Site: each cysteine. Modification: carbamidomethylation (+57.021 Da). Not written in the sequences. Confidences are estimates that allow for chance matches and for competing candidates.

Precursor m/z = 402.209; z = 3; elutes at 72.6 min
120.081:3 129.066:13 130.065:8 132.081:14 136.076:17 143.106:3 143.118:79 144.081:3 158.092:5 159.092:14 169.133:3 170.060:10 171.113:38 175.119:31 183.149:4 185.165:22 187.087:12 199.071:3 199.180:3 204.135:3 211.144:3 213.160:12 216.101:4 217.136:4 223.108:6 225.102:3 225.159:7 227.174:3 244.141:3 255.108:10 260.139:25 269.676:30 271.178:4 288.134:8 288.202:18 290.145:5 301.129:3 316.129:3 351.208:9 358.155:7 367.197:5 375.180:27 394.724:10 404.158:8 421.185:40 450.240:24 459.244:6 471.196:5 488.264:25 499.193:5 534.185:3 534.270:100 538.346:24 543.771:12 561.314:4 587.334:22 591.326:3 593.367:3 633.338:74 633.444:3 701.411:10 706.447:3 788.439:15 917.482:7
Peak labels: y1 +R = 175.119, y2 +I = 288.202, y4 +HL = 538.346, y4 2+ = 269.676, y5 +Y = 701.411, y5 2+ = 351.208, y6 +S = 788.439, y6 2+ = 394.724, y7 +E = 917.482, y7 2+ = 459.244, b2 +TW = 288.134, y1-NH3 = 158.092, y2-NH3 = 271.178, y7-H2O 2+ = 450.240, y8-NH3 2+ = 543.771, a2 = 260.139, imm Y = 136.076, imm W = 159.092
Peptide call: TWESYHLIR
Match confidence: 99%
Modified residues: none; Elemental formula: C56H81N15O15; Monoisotopic mass: 1203.6037 Da; Order not shown by the fragments: T1-W2, H6-L7

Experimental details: The digest was prepared with trypsin. Peptides were fragmented with HCD and the spectra were recorded on Q Exactive.